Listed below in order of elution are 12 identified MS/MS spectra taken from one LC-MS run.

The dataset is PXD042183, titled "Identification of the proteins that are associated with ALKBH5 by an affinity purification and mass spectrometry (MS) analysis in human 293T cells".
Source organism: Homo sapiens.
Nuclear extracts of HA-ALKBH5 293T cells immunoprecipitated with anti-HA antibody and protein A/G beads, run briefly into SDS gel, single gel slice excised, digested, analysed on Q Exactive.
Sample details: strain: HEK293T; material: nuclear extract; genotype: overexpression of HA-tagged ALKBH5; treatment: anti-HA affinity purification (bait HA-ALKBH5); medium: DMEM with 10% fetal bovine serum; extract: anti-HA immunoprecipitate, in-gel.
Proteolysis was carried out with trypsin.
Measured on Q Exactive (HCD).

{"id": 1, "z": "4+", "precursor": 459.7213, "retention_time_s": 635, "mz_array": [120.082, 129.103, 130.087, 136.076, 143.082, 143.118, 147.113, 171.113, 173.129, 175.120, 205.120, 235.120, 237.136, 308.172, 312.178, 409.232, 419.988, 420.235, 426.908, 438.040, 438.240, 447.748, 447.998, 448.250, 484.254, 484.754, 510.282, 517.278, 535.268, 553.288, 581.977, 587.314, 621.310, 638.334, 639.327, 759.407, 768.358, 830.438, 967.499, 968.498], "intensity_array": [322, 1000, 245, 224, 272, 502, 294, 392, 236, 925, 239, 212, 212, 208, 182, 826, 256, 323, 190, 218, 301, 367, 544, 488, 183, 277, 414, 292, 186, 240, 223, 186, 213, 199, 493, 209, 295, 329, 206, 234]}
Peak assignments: 175.120 y1+; 312.178 y2+; 409.232 y3+; 205.120 y3++; 510.282 y4+; 639.327 y5+; 768.358 y6+; 143.082 b2+; 621.310 y5-H2O+
Candidate: AASVHTVGEDTEETPHR
Est. probability: 0.90
Runners-up: n/a
Modifications: none
Error: +6.3 ppm

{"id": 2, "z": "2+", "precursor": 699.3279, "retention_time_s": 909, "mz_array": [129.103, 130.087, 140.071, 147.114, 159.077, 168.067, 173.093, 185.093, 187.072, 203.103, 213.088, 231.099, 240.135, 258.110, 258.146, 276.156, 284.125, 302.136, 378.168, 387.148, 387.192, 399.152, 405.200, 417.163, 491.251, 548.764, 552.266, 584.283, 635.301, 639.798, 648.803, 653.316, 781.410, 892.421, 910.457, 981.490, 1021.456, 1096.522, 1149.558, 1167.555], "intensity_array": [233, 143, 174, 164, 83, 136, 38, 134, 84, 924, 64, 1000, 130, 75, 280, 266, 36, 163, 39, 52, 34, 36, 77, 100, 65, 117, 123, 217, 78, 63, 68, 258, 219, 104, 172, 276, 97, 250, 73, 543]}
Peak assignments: 147.114 y1+; 276.156 y2+; 405.200 y3+; 552.266 y4+; 653.316 y5+; 781.410 y6+; 910.457 y7+; 981.490 y8+; 491.251 y8++; 1096.522 y9+; 548.764 y9++; 1167.555 y10+; 584.283 y10++; 648.803 y11++; 231.099 b2+; 302.136 b3+; 417.163 b4+; 129.103 y1-H2O+; 130.087 y1-NH3+; 258.146 y2-H2O+; 387.192 y3-H2O+; 635.301 y5-H2O+; 1149.558 y10-H2O+; 639.798 y11-H2O++; 213.088 b2-H2O+; 284.125 b3-H2O+; 399.152 b4-H2O+; 203.103 a2+; 159.077 AD-CO internal; 187.072 AD internal; 258.110 ADA internal; 378.168 TFE internal
Candidate: TEADAEKTFEEK
Est. probability: 0.99
Runners-up: n/a
Modifications: none
Error: +3.9 ppm

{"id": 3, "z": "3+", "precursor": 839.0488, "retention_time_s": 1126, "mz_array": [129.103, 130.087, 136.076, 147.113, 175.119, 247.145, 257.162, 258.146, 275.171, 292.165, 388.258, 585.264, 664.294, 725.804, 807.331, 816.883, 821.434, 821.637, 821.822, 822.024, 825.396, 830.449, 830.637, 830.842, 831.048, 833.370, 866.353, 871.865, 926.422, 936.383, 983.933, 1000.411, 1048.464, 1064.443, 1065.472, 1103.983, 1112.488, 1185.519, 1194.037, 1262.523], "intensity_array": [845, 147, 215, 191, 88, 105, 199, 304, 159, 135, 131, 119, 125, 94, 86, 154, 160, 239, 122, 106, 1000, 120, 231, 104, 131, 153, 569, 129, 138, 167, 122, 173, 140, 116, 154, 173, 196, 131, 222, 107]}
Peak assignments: 147.113 y1+; 275.171 y2+; 388.258 y3+; 825.396 y13++; 926.422 y15++; 983.933 y16++; 1048.464 y17++; 1112.488 y18++; 1194.037 y19++; 292.165 b2+; 664.294 b5+; 866.353 b7+; 725.804 b12++; 807.331 b13++; 871.865 b14++; 936.383 b15++; 1000.411 b16++; 1064.443 b17++; 129.103 y1-H2O+; 130.087 y1-NH3+; 257.162 y2-H2O+; 258.146 y2-NH3+; 816.883 y13-NH3++; 1103.983 y18-NH3++; 1185.519 y19-NH3++; 833.370 prec-NH3+++; 585.264 PERSD internal; 136.076 immonium Y
Candidate: KYQEDSDPERSDYEEQQLQK
Est. probability: 0.99
Runners-up: n/a
Modifications: none
Error: +3.9 ppm

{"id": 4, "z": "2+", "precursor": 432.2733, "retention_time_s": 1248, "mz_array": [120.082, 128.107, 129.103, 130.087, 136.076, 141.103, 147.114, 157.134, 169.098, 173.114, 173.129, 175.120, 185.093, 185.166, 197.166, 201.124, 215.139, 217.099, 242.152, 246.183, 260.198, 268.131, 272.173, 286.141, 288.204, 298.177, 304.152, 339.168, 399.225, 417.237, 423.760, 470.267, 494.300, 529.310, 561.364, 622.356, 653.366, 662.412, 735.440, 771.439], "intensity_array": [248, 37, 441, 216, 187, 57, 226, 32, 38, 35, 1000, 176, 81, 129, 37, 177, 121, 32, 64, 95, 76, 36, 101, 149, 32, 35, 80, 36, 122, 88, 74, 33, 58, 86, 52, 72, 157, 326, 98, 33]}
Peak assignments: 147.114 y1+; 260.198 y2+; 494.300 y4+; 622.356 y5+; 735.440 y6+; 129.103 y1-H2O+; 130.087 y1-NH3+; 423.760 prec-NH3++; 120.082 immonium F
Candidate: KLQFSLK
Est. probability: 0.99
Runners-up: n/a
Modifications: none
Error: +5.1 ppm

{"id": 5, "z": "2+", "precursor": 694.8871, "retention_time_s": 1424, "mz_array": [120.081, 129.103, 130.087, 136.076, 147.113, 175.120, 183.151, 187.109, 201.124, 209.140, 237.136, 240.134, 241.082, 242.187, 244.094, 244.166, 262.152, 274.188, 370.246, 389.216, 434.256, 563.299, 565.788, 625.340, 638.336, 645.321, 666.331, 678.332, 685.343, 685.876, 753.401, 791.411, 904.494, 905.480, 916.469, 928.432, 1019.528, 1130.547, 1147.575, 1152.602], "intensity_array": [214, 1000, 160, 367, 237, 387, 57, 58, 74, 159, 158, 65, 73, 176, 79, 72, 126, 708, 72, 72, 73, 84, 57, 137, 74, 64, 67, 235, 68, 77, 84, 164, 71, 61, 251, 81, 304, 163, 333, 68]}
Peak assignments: 147.113 y1+; 434.256 y3+; 563.299 y4+; 678.332 y5+; 791.411 y6+; 904.494 y7+; 1019.528 y8+; 1147.575 y9+; 638.336 y10++; 242.187 b2+; 370.246 b3+; 129.103 y1-H2O+; 130.087 y1-NH3+; 1130.547 y9-NH3+; 685.876 prec-H2O++
Candidate: LKQDILDEMRK
Est. probability: 0.99
Runners-up: n/a
Modifications: none
Error: +7.4 ppm

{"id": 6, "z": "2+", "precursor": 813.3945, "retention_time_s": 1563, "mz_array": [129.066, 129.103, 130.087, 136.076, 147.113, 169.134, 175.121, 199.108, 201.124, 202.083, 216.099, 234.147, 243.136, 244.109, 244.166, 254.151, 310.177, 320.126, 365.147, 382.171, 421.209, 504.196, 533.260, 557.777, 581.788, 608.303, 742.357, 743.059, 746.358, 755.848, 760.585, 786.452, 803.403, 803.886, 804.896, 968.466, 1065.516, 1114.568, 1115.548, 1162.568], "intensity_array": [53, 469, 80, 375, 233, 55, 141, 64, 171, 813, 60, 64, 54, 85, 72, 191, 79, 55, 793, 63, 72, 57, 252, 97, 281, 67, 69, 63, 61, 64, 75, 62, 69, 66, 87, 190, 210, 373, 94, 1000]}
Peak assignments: 147.113 y1+; 742.357 y6+; 968.466 y8+; 1065.516 y9+; 533.260 y9++; 1162.568 y10+; 581.788 y10++; 202.083 b2+; 365.147 b3+; 129.103 y1-H2O+; 130.087 y1-NH3+; 421.209 PPPE internal; 136.076 immonium Y
Candidate: SNYVPPPETYTTEK
Est. probability: 0.99
Runners-up: n/a
Modifications: none
Error: +7.6 ppm

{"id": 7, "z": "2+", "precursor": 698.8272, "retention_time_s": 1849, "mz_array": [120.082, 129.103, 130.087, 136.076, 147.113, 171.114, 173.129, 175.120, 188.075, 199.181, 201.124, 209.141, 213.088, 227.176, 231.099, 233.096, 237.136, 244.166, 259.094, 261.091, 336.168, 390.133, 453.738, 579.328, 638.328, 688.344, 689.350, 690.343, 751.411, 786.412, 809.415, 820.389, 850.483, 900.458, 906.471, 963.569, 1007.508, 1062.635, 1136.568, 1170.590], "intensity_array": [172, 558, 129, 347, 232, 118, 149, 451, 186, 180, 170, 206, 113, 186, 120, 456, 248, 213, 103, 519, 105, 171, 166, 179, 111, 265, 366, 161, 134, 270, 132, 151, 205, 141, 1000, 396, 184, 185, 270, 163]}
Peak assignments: 175.120 y1+; 579.328 y4+; 809.415 y6+; 906.471 y7+; 453.738 y7++; 1007.508 y8+; 1136.568 y9+; 261.091 b2+; 390.133 b3+; 233.096 a2+; 213.088 ET-H2O internal; 231.099 ET internal; 259.094 EE internal; 136.076 immonium Y
Candidate: MEETPTEYLQR
Est. probability: 0.99
Runners-up: n/a
Modifications: none
Error: +4.2 ppm

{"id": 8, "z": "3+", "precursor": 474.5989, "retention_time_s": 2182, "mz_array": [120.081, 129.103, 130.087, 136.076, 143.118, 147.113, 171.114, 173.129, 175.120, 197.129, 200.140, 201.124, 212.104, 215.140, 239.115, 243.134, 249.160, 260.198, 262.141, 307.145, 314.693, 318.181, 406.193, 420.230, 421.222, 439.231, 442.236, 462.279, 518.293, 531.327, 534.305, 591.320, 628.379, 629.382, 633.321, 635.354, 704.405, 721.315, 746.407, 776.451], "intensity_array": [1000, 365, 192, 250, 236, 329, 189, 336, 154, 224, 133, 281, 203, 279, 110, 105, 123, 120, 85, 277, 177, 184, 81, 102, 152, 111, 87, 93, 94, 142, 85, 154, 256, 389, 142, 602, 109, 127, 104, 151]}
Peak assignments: 147.113 y1+; 406.193 y4+; 746.407 y7+; 518.293 b4+; 129.103 y1-H2O+; 130.087 y1-NH3+; 136.076 immonium Y
Candidate: QYLLTGQVLSDGK
Est. probability: 0.90
Runners-up: n/a
Modifications: none
Error: +13.1 ppm

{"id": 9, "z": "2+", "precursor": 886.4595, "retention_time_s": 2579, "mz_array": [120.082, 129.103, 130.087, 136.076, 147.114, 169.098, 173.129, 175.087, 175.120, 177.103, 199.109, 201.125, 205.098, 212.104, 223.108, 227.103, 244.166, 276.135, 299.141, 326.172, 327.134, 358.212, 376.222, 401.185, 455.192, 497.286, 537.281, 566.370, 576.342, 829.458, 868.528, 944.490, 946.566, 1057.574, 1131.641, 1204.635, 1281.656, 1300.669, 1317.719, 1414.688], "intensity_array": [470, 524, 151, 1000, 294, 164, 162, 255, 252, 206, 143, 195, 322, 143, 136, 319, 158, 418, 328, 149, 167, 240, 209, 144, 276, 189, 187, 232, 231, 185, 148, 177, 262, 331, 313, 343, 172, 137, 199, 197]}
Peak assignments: 147.114 y1+; 358.212 y3+; 829.458 y7+; 944.490 y8+; 1057.574 y9+; 1204.635 y10+; 1317.719 y11+; 327.134 b2+; 455.192 b3+; 1414.688 b11+; 129.103 y1-H2O+; 130.087 y1-NH3+; 1300.669 y11-NH3+; 1281.656 b10-H2O+; 299.141 a2+; 173.129 SL-CO internal; 201.125 SL internal; 212.104 PN internal; 120.082 immonium F; 136.076 immonium Y
Candidate: YYQLFLDSLRDPNK
Est. probability: 0.99
Runners-up: n/a
Modifications: none
Error: +5.8 ppm

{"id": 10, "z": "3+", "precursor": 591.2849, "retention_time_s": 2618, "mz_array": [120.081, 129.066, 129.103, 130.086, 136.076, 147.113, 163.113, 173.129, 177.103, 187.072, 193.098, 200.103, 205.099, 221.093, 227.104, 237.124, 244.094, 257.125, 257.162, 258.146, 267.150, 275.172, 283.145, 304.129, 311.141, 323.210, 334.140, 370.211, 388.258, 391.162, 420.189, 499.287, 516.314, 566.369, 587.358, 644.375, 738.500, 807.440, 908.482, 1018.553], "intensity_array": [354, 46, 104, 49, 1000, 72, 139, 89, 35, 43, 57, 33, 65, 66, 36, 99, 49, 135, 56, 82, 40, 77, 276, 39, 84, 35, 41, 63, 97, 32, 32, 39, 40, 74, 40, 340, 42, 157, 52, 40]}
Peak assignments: 147.113 y1+; 275.172 y2+; 388.258 y3+; 516.314 y4+; 587.358 y5+; 644.375 y6+; 807.440 y7+; 908.482 y8+; 311.141 b2+; 129.103 y1-H2O+; 130.086 y1-NH3+; 257.162 y2-H2O+; 258.146 y2-NH3+; 499.287 y4-NH3+; 283.145 a2+; 129.066 GA internal; 177.103 FG-CO internal; 187.072 GE internal; 193.098 GY-CO internal; 200.103 AQ internal; 205.099 FG internal; 221.093 GY internal; 244.094 GEG internal; 257.125 GAQ internal; 334.140 FGE internal; 370.211 QLQ internal; 391.162 FGEG internal; 420.189 YGAQ internal; 120.081 immonium F; 136.076 immonium Y
Candidate: YFFGEGYTYGAQLQK
Est. probability: 0.99
Runners-up: n/a
Modifications: none
Error: +4.2 ppm

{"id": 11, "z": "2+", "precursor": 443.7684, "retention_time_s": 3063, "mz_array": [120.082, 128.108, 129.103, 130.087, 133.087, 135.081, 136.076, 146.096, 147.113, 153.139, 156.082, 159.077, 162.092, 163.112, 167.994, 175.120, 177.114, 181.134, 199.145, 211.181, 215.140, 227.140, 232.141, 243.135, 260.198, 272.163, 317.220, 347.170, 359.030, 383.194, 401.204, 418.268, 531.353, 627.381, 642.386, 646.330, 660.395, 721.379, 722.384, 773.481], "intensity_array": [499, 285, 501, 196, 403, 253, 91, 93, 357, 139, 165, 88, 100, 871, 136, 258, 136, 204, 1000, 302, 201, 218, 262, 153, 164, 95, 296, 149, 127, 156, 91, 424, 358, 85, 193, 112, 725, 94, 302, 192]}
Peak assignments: 147.113 y1+; 642.386 y5+; 129.103 y1-H2O+; 130.087 y1-NH3+; 227.140 y2-NH3+
Candidate: MLRELPK
Est. probability: 0.90
Runners-up: n/a
Modifications: none
Error: +13.1 ppm

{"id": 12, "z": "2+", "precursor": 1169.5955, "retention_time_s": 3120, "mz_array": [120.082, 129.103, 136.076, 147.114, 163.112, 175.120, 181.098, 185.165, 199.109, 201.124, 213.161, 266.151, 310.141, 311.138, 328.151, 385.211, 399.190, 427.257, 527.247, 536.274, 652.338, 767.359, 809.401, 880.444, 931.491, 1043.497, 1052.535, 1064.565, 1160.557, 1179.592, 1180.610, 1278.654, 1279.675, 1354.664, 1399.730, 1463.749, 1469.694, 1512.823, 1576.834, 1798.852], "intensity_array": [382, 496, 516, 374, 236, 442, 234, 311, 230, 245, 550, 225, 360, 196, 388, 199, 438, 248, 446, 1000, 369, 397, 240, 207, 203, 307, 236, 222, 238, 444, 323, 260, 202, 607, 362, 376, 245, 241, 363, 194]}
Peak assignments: 147.114 y1+; 536.274 y4+; 809.401 y7+; 1043.497 y9+; 1354.664 y12+; 1469.694 y13+; 1798.852 y16+; 213.161 b2+; 427.257 b4+; 129.103 y1-H2O+; 185.165 a2+; 136.076 immonium Y
Candidate: LVVDLTDIDPDVAYSSVPYEK
Est. probability: 0.90
Runners-up: n/a
Modifications: none
Error: +5.8 ppm
Probable co-eluting peptide: YAPTEAQLNAVDALIDSM(+15.99)SLAK (2+), giving 652.338 y6+; 767.359 y7+; 880.444 y8+; 1064.565 y10+; 1179.592 y11+; 1463.749 y14+; 1576.834 y15+